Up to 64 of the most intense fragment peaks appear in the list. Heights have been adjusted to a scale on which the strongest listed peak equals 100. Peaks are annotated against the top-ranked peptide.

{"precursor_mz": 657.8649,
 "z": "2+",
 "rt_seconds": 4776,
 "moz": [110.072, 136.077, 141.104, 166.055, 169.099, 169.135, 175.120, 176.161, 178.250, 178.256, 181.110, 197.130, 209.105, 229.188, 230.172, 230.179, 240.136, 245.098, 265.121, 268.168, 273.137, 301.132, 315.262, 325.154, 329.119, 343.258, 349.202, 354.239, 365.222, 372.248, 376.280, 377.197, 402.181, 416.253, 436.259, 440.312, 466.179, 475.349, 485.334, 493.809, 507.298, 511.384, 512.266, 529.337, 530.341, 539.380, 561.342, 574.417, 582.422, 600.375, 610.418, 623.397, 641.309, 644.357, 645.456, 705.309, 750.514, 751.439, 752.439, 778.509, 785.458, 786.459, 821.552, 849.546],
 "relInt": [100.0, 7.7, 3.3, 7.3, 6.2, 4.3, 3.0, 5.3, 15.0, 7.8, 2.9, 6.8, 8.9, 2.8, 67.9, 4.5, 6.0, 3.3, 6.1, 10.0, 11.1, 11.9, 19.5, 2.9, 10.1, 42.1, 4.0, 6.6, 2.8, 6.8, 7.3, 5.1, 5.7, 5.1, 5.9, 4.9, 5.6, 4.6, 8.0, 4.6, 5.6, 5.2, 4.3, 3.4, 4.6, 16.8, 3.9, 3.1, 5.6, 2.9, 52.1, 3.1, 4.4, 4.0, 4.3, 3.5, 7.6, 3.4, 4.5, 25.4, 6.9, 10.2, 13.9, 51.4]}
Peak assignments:
166.055,y1 +M[Oxidation]
329.119,y2 +Y
466.179,y3 +H
705.309,y6 +PAA
343.258,b1 +[TMT6plex]-L
440.312,b2 +P
539.380,b3 +V
610.418,b4 +A
778.509,b6 +PA
849.546,b7 +A
493.809,b8++ +H
265.121,y2-CH4SO
402.181,y3-CH4SO
641.309,y6-CH4SO
315.262,a1
511.384,a3
582.422,a4
750.514,a6
821.552,a7
141.104,internal AP-CO
169.099,internal AP
169.135,internal PV-CO
181.110,internal AH-CO
197.130,internal PV
209.105,internal AH
240.136,internal APA
268.168,internal PVA
273.137,internal HY-CO
301.132,internal HY
365.222,internal PVAP
377.197,internal PAAH
436.259,internal PVAPA
507.298,internal PVAPAA
110.072,H immonium
136.077,Y immonium
230.172,intact tag
Suggested sequence: [TMT6plex]-LPVAPAAHYM[Oxidation]
ID confidence: 99%
Competing matches: -
Modified residues: a TMT 6/10/11-plex tag on the N-terminus and oxidation on M10
Molecular formula: C58[13C]4H96N13[15N]O15S
Theoretical neutral mass: 1313.7005 Da
Precursor error: +11.2 ppm
Matched intensity: 79%
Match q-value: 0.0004
Source protein: L-aspartate oxidase (Dhaf_0157, B8FZE2)
Taxon: Desulfitobacterium hafniense
Neutral mass: 1313.715 Da

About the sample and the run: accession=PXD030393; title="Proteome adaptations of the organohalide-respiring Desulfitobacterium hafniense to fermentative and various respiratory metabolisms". The sample was prepared from Desulfitobacterium hafniense DCB-2. Sample details: strain: DCB-2; material: cells; extract: OFF-Gel peptide fraction; fraction: 09. Digestion of the proteins employed trypsin. Spectra from Orbitrap Fusion Lumos, fragmentation method HCD.